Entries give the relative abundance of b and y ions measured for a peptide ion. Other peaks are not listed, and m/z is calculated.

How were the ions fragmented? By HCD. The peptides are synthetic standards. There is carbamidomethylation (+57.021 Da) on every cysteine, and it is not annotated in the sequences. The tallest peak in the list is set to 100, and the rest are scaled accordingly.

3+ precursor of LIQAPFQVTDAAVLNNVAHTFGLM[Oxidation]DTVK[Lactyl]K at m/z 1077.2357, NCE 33
147.11 9 y1
227.18 42 b2
347.23 58 y2
355.23 100 b3
426.27 24 b4
446.30 9 y3
547.34 22 y4
614.32 4 y10++
662.37 9 y5
682.85 5 y11++
809.41 8 y6
938.49 8 y16++
979.51 18 y8
988.02 5 y17++
1023.54 7 y18++
1059.06 8 y19++
1113.59 4 b10
1116.57 11 y20++
1126.58 25 y9
1167.09 28 y21++
1184.63 7 b11
1216.63 22 y22++
1227.63 28 y10
1280.66 8 y23++
1364.69 19 y11
1402.72 24 y25++
1435.72 22 y12
1534.79 7 y13
1648.84 6 y14
1762.88 9 y15
1875.96 8 y16
1975.03 5 y17

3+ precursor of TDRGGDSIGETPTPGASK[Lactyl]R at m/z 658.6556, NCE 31
175.12 100 y1
231.64 1 y3++
344.19 32 y6++
443.24 1 y8++
462.27 4 y3
493.77 4 y9++
494.72 1 b10++
533.30 3 y4
545.24 3 b11++
590.33 11 y5
602.25 4 b6
643.34 5 y12++
687.38 37 y6
689.28 8 b7
788.43 2 y7
802.37 12 b8
859.39 9 b9
885.48 30 y8
986.53 1 y9
988.43 13 b10
1089.48 12 b11
1115.57 1 y10
1287.58 2 b13

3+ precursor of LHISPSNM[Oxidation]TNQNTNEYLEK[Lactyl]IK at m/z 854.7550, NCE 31
147.11 41 y1
251.15 100 b2
260.20 8 y2
318.18 4 b6++
364.23 38 b3
375.20 3 b7++
433.26 14 y6++
451.27 14 b4
460.31 31 y3
556.26 16 b10++
589.36 19 y4
635.35 5 b6
702.44 22 y5
749.39 12 b7
784.86 11 b14++
865.50 28 y6
896.43 14 b8
994.55 1 y7
1051.98 5 b18++
1056.50 2 y17++
1108.59 24 y8
1111.52 20 b10
1156.56 1 y19++
1208.58 6 b20++
1209.64 19 y9
1323.68 8 y10
1353.62 11 b12
1454.67 1 b13
1565.78 5 y12
1568.71 2 b14
1697.75 2 b15
1860.82 1 b16

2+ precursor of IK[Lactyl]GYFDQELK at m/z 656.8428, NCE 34
147.11 15 y1
260.20 12 y2
314.21 20 b2
371.23 17 b3
389.24 6 y3
517.30 15 y4
534.29 2 b4
600.30 9 y9++
632.33 13 y5
681.36 1 b5
779.39 19 y6
796.39 1 b6
924.45 1 b7
942.46 15 y7
999.48 100 y8
1053.49 1 b8
1199.59 22 y9

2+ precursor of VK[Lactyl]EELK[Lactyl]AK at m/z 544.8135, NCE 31
147.11 61 y1
218.15 12 y2
300.19 50 b2
395.22 1 y6++
418.27 13 y3
429.23 5 b3
436.24 1 b6++
495.28 42 y7++
531.35 11 y4
558.28 6 b4
660.39 27 y5
671.36 3 b5
789.44 100 y6
871.48 1 b6
989.55 25 y7

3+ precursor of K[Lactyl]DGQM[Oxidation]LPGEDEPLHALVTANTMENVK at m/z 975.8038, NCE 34
147.11 89 y1
246.18 23 y2
316.15 62 b2
360.22 32 y3
373.17 19 b3
489.27 44 y4
501.23 32 b4
620.31 21 y5
648.27 48 b5
714.37 22 y13++
761.35 33 b6
835.40 22 y7
906.43 26 y8
941.47 21 y17++
1007.48 80 y9
1010.49 18 b18++
1034.50 18 y19++
1083.03 100 y20++
1106.55 88 y10
1219.64 58 y11
1290.67 49 y12
1305.63 16 y24++
1637.87 16 y15

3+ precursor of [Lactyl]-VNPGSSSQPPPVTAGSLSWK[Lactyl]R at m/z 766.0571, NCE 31
172.10 60 b1
175.12 81 y1
281.16 5 y3++
286.14 31 b2
375.24 32 y2
381.22 8 y5++
383.19 45 b3
440.21 19 b4
453.25 10 y7++
527.25 49 b5
561.31 21 y3
648.35 53 y4
685.88 81 y12++
701.31 5 b7
734.40 100 y13++
761.43 44 y5
829.37 2 b8
848.46 23 y6
905.48 56 y7
976.52 30 y8
1061.53 8 b20++
1077.57 63 y9
1120.53 4 b11
1176.64 9 y10
1273.69 38 y11
1370.74 26 y12
1467.80 6 y13

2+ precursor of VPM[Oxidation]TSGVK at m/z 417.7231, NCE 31
147.11 10 y1
197.13 4 b2
246.14 1 y5++
246.18 1 y2
303.20 1 y3
319.66 1 y6++
344.16 1 b3
368.19 100 y7++
390.23 2 y4
445.21 1 b4
491.28 6 y5
532.24 1 b5
589.27 4 b6
638.32 10 y6
688.33 1 b7
735.37 18 y7

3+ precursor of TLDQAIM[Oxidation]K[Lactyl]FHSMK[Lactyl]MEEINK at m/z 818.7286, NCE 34
147.11 56 y1
215.14 26 b2
261.16 13 y2
330.17 100 b3
374.24 16 y3
458.22 12 b4
503.28 16 y4
529.26 16 b5
733.34 17 y11++
763.37 19 y6
963.48 17 y7

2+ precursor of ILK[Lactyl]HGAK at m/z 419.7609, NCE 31
147.11 17 y1
206.62 1 y4++
218.15 5 y2
227.18 18 b2
275.17 17 y3
306.68 9 y5++
363.22 42 y6++
412.23 41 y4
427.29 7 b3
564.35 2 b4
612.35 100 y5
621.37 2 b5
692.41 6 b6
725.43 82 y6

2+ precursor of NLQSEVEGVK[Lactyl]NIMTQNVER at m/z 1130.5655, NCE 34
175.12 100 y1
228.13 43 b2
304.16 27 y2
356.19 69 b3
403.23 10 y3
443.22 22 b4
517.27 22 y4
645.33 24 y5
746.38 50 y6
877.42 65 y7
990.50 28 y8
1104.55 56 y9
1270.63 11 b11
1304.66 80 y10
1403.73 13 y11
1460.75 67 y12
1514.75 11 b13
1589.80 41 y13
1688.86 17 y14

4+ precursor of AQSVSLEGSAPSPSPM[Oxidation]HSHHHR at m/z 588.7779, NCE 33
175.12 37 y1
200.10 30 b2
287.14 10 b3
312.18 18 y2
413.52 15 y10+++
442.54 7 y11+++
449.24 16 y3
473.24 7 b5
474.89 19 y12+++
479.21 8 y7++
527.74 39 y8++
571.26 22 y9++
586.30 9 y4
619.78 100 y10++
663.30 39 y11++
673.33 16 y5
711.83 98 y12++
715.36 8 b7
810.39 11 y6
819.37 32 y15++

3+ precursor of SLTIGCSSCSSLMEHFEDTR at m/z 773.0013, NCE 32
175.12 33 y1
196.10 1 y3++
201.12 76 b2
276.17 100 y2
302.17 54 b3
334.16 2 y5++
391.19 7 y3
415.26 1 b4
472.28 6 b5
520.24 8 y4
532.73 1 y8++
632.78 4 y10++
667.30 15 y5
676.30 1 y11++
756.32 16 y12++
799.83 4 y13++
804.36 32 y6
843.35 12 y14++
923.36 7 y15++
933.41 21 y7
951.87 60 y16++
963.91 3 b17++
1008.42 7 y17++
1058.94 5 y18++
1064.45 22 y8
1177.53 9 y9
1264.56 5 y10
1351.59 6 y11
1511.63 6 y12
1598.66 2 y13
1685.69 1 y14
1902.74 3 y16